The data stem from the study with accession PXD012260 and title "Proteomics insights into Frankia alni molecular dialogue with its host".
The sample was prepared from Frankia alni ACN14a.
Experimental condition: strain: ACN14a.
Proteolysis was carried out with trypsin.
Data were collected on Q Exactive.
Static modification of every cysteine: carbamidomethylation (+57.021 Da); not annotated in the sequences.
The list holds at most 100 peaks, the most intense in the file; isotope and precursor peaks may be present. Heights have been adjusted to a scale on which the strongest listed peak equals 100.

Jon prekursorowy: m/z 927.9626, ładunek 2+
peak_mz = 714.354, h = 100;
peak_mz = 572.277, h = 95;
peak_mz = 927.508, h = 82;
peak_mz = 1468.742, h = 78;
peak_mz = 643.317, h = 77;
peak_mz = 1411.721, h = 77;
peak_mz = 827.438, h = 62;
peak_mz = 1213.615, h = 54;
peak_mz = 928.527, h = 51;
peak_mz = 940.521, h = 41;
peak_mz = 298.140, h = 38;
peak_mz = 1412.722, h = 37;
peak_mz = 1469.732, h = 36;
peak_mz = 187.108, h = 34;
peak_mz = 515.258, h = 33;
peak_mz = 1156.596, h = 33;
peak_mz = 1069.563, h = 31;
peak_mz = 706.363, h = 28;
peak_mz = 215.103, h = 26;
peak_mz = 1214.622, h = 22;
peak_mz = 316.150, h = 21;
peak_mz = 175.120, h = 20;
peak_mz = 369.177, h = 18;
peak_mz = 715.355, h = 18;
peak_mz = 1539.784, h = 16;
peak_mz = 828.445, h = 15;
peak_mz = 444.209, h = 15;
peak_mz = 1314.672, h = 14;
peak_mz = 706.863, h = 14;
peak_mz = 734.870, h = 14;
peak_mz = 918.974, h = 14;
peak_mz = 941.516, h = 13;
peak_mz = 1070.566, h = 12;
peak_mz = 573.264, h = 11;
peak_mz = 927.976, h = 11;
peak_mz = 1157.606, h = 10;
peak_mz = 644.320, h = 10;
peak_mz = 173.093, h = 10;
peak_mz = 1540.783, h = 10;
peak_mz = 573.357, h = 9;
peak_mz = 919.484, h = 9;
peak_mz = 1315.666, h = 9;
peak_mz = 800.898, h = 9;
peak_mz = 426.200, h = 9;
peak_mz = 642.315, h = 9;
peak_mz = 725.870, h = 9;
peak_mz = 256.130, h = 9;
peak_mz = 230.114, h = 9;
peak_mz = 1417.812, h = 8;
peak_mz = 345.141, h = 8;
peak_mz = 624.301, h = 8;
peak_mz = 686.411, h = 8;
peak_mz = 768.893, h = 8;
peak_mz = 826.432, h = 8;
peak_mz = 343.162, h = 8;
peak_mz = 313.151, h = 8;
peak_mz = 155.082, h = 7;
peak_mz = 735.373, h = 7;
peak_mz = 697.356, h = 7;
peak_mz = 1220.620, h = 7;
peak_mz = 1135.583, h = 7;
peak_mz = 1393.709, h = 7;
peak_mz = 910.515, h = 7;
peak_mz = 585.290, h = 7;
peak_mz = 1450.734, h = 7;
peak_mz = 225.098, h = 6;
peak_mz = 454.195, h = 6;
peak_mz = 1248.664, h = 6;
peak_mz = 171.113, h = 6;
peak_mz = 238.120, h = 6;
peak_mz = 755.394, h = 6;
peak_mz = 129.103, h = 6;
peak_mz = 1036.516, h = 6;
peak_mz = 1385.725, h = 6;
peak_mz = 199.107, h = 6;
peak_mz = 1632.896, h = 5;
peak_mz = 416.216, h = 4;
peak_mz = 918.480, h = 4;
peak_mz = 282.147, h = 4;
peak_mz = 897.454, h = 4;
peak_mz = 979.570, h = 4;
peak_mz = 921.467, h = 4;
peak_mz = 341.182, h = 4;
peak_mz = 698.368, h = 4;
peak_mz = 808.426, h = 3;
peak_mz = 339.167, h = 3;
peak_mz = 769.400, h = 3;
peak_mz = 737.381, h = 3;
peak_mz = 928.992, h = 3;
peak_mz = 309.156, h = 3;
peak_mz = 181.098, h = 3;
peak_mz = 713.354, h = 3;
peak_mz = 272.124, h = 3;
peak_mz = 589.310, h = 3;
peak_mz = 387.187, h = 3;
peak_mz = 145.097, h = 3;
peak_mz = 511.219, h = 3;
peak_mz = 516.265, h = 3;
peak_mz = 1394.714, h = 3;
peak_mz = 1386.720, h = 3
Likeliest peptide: DVTAGPTGSELLAAGPGGER (confidence 99%)
Modifications: none | Chemical formula: C77H127N23O30 | Monoisotopic mass: 1853.9119 Da | Precursor error: -0.7 ppm | Backbone bonds with an ion: 15 of 19 | Protein match: UDP-N-acetylmuramoyl-L-alanyl-D-glutamate--2,6-diaminopimelate ligase (murE, Q0RNP6) | Position in protein: 252-271 | Protein's organism: Frankia alni | Residues the ladder does not order: D1-V2, P16-E19
Interpreted peaks:
mz,ion
175.120,y1
515.258,y5
572.277,y6
643.317,y7
714.354,y8
827.438,y9
940.521,y10
1069.563,y11
1156.596,y12
1213.615,y13
1314.672,y14
1411.721,y15
706.363,y15^2+
1468.742,y16
734.870,y16^2+
1539.784,y17
215.103,b2
316.150,b3
387.187,b4
444.209,b5
642.315,b7
1393.709,y15-18
697.356,y15-18^2+
1450.734,y16-18
725.870,y16-18^2+
298.140,b3-18
369.177,b4-18
426.200,b5-18
624.301,b7-18
187.108,a2
416.216,a5
145.097,int TA-28
155.082,int GP
171.113,int PT-28
173.093,int TA
181.098,int PT-18
199.107,int PT
230.114,int TAG
238.120,int GPT-18
256.130,int GPT
313.151,int GPTG
343.162,int PTGS
585.290,int PTGSEL
516.265,y5 13C
644.320,y7 13C
706.863,y15^2+ 13C
715.355,y8 13C
735.373,y16^2+ 13C
828.445,y9 13C
1070.566,y11 13C
1157.606,y12 13C
1214.622,y13 13C
1315.666,y14 13C
1394.714,y15-18 13C
1412.722,y15 13C
1540.783,y17 13C